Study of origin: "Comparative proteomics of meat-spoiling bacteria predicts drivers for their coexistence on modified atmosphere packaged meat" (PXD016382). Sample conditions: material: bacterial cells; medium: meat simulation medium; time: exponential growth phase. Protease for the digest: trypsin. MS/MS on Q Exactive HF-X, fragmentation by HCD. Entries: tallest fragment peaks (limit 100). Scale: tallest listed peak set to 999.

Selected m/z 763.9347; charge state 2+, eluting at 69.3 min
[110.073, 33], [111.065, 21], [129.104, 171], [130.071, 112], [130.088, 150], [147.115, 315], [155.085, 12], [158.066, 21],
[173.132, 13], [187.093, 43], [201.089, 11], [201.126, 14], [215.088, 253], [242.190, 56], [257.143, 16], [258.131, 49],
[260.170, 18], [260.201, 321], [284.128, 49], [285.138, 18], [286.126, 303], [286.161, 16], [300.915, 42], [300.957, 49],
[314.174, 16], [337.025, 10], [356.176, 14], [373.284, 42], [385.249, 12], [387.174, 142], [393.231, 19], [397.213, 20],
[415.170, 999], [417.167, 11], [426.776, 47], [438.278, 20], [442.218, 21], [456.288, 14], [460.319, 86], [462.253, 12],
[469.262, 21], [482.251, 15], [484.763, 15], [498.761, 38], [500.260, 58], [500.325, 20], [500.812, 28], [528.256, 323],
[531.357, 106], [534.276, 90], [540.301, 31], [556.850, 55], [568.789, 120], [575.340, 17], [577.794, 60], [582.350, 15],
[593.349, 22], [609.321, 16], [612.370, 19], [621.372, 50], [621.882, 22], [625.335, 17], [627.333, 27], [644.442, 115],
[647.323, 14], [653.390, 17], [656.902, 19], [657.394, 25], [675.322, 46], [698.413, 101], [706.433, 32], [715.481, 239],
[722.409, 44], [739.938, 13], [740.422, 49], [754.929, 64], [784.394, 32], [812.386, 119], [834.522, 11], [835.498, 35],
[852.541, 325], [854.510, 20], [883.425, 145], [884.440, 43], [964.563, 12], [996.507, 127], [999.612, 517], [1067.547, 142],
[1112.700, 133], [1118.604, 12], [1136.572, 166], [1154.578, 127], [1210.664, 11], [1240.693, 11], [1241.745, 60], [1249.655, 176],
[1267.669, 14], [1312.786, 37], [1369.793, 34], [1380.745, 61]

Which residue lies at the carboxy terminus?
K, lysine.

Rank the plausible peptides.
[+26.0157]-MGAEIFHALASILK
Est. probability: 85%

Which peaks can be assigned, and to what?
  110.073 Imm-H
  129.104 y1-H2O
  130.071 a1
  130.088 y1-NH3
  147.115 y1
  158.066 b1
  173.132 int. SI-CO
  187.093 a2
  201.089 int. AE
  201.126 int. SI
  215.088 b2
  242.190 y2-H2O
  257.143 int. FH-CO
  258.131 a3
  260.201 y2
  285.138 int. FH
  286.126 b3
  314.174 int. AEI
  356.176 int. FHA
  373.284 y3
  385.249 int. LASI
  387.174 a4
  393.231 int. HALA
  415.170 b4
  426.776 y8(2+)
  442.218 b8(2+)
  460.319 y4
  469.262 int. IFHA
  498.761 b9(2+)
  500.260 a5
  528.256 b5
  531.357 y5
  534.276 b10(2+)
  556.850 y10(2+)
  568.789 b11-H2O(2+)
  577.794 b11(2+)
  612.370 y11-H2O(2+)
  621.372 y11(2+)
  625.335 b12-H2O(2+)
  644.442 y6
  656.902 y12(2+)
  675.322 b6
  715.481 y7
  754.929 prec-H2O(2+)
  784.394 a7
  812.386 b7
  834.522 y8-H2O
  852.541 y8
  883.425 b8
  996.507 b9
  999.612 y9
  1067.547 b10
  1112.700 y10
  1136.572 b11-H2O
  1154.578 b11
  1241.745 y11
  1249.655 b12-H2O
  1267.669 b12
  1312.786 y12
  1369.793 y13
  1380.745 b13